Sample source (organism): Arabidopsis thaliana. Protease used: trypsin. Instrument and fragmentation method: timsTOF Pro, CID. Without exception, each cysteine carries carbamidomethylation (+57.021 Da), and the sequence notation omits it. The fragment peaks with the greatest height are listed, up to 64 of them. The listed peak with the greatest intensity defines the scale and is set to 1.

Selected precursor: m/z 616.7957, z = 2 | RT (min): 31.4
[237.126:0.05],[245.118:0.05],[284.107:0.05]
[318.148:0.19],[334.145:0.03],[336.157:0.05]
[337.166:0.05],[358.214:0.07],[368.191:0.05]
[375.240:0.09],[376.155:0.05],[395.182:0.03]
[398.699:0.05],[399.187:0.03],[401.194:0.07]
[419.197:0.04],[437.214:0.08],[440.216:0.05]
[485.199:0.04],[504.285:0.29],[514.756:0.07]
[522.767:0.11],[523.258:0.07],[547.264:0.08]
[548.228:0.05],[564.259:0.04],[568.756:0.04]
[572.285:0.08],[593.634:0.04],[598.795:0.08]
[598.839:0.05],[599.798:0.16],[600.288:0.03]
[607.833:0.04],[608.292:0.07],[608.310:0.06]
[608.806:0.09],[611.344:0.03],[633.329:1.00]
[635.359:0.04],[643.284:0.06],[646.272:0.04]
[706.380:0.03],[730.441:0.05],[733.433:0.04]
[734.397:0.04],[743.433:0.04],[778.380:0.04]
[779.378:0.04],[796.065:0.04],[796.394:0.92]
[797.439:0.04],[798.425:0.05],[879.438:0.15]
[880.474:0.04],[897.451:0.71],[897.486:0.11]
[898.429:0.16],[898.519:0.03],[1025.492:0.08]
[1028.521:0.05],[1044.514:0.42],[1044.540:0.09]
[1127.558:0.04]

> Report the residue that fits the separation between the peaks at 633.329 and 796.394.
The residue mass of tyrosine (Y) is 163.063, which matches the gap of 163.065.

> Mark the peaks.
318.148 -> b3-H2O, 336.157 -> b3, 358.214 -> y3-NH3, 375.240 -> y3, 398.699 -> y6^2, 419.197 -> b4-H2O, 437.214 -> b4, 440.216 -> y7-H2O^2, 504.285 -> y4, 608.292 -> precursor-NH3^2, 633.329 -> y5, 778.380 -> y6-H2O, 796.394 -> y6, 879.438 -> y7-H2O, 897.451 -> y7, 1044.514 -> y8, 1127.558 -> y9-H2O

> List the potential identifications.
1. STFTYEELSR 99%

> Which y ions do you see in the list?
y3, y4, y5, y6, y7 and y8.

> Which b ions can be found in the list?
b3 and b4.

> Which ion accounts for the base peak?
mz=633.329; ion=y5; description=the last 5 residues (EELSR), charge 1+

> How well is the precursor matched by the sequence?
That is an error of +3.9 ppm, since the calculated m/z is 616.7933.